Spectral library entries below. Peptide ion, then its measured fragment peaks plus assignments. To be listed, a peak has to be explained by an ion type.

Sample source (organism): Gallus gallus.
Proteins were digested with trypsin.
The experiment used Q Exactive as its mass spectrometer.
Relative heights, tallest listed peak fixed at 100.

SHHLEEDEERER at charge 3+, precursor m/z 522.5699
102.0541|4.3(immonium E) 110.0717|40.4(immonium H) 112.0871|3.8(immonium R-NH3) 175.1191|16.0(y1) 225.0973|46.0(b2) 251.1500|8.1(int. HL)
295.1568|9.1(y4^2) 344.1442|8.0(b3-H2O) 359.6755|12.9(y5^2) 447.8725|20.4(y10^3) 481.7128|7.6(y7^2) 493.5589|15.3(y11^3)
516.5695|3.2(precursor-H2O^3) 546.2331|12.6(y8^2) 602.7759|48.8(y9^2) 662.2956|10.2(y10-H2O^2) 671.3054|100.0(y10^2)
ID confidence: 0.99

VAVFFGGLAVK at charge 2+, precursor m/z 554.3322
120.0811|84.9(immonium F) 130.0839|22.0(y1-NH3) 143.1181|62.2(a2) 147.1102|36.4(y1) 171.1130|100.0(b2) 270.1814|22.6(b3)
299.1716|17.2(int. GGLA) 317.2161|17.1(y3) 544.3444|35.5(y6) 691.4139|57.0(y7) 838.4836|50.7(y8) 937.5505|18.6(y9)
1008.5826|8.0(y10)
ID confidence: 0.99

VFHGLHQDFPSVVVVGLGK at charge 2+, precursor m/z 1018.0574
110.0721|34.2(immonium H) 129.1020|27.1(y1-H2O) 147.1128|14.0(y1) 204.1345|55.3(y2) 317.2181|19.6(y3) 374.2402|67.3(y4)
384.2023|21.5(b3) 441.2230|20.1(b4) 473.3084|38.9(y5) 541.2669|12.2(b9^2) 554.3105|27.1(b5) 572.3770|19.5(y6)
624.3019|44.5(b11-H2O^2) 633.3095|35.7(b11^2) 673.8345|84.5(b12-H2O^2) 682.8423|62.4(b12^2) 691.3661|19.7(b6) 732.3746|100.0(b13^2)
781.9085|38.9(b14^2) 859.9573|17.5(b16^2) 894.9927|31.7(y17^2) 934.4527|29.2(b8) 1081.5210|47.7(b9) 1216.6904|12.9(y12)
1344.7429|14.5(y13) 1364.6776|24.0(b12) 1463.7529|28.8(b13) 1481.8152|21.3(y14) 1562.8082|29.9(b14) 1661.8696|15.4(b15)
ID confidence: 0.99